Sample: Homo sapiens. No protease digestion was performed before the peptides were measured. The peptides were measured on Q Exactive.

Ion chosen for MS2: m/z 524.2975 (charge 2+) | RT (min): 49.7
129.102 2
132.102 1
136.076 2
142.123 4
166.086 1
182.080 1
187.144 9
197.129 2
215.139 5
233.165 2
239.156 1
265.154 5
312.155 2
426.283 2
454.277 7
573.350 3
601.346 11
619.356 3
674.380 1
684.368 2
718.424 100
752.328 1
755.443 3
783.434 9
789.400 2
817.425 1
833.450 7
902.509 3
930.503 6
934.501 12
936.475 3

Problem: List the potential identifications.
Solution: ITDPRTVFV, probability 0.99

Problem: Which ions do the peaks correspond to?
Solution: 187.144 (a2), 197.129 (b2-H2O), 215.139 (b2), 265.154 (y2), 312.155 (b3-H2O), 454.277 (internal PRTV), 601.346 (internal PRTVF), 684.368 (b6), 718.424 (y6), 755.443 (a7), 783.434 (b7), 833.450 (y7), 902.509 (a8), 930.503 (b8), 934.501 (y8)

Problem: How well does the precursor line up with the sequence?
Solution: Theoretical m/z 524.2953; mass error +4.2 ppm.